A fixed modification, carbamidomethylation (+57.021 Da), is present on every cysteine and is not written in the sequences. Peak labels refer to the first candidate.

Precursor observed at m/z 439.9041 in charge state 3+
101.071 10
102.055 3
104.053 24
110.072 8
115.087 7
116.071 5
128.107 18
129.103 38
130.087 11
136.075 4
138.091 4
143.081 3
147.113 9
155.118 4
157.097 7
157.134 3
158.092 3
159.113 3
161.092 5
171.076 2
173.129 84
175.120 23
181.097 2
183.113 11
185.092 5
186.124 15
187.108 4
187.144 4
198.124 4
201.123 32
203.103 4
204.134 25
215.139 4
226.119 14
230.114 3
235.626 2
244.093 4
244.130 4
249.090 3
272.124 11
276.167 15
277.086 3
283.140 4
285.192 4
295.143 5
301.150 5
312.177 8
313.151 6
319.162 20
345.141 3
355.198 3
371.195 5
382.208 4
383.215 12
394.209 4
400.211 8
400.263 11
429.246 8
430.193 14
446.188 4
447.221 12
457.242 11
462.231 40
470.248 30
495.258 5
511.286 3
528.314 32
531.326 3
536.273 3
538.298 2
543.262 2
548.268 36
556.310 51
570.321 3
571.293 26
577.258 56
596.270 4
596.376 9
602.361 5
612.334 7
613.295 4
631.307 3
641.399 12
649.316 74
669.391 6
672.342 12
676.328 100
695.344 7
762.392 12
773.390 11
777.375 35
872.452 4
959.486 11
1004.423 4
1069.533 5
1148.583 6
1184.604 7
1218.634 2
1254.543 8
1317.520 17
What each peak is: [(147.113, "y1 +K"), (204.134, "y2 +G"), (319.162, "y3 +D"), (447.221, "y4 +Q"), (548.268, "y5 +T"), (649.316, "y6 +T"), (1218.634, "y12"), (157.097, "b2 +VG"), (285.192, "b3 +K"), (457.242, "b5 +DG"), (556.310, "b6 +V"), (669.391, "b7 +I"), (130.087, "y1-NH3"), (186.124, "y2-H2O"), (187.108, "y2-NH3"), (301.150, "y3-H2O"), (430.193, "y4-NH3"), (631.307, "y6-H2O"), (382.208, "b4-H2O"), (538.298, "b6-H2O"), (129.103, "a2"), (429.246, "a5"), (528.314, "a6"), (641.399, "a7"), (272.124, "DGV internal"), (345.141, "TQD internal"), (446.188, "TTQD internal"), (101.071, "imm Q")]
Proposed sequence: VGKDGVITTQDGK - near certain, 99%
Molecular formula: C55H96N16O21; Precursor mass error: -2.4 ppm; Explained intensity: 35%; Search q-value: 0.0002; Organism: Trypanosoma brucei; Order not shown by the fragments: D4-G5

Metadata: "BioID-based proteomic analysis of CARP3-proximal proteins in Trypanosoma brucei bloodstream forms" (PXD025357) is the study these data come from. The origin of the sample is Trypanosoma brucei. The sample: material: cells; time: bloodstream form. The protease used was trypsin. Mass spectrometer: Q Exactive. The software merged each recognised isotope cluster into one peak at charge 1.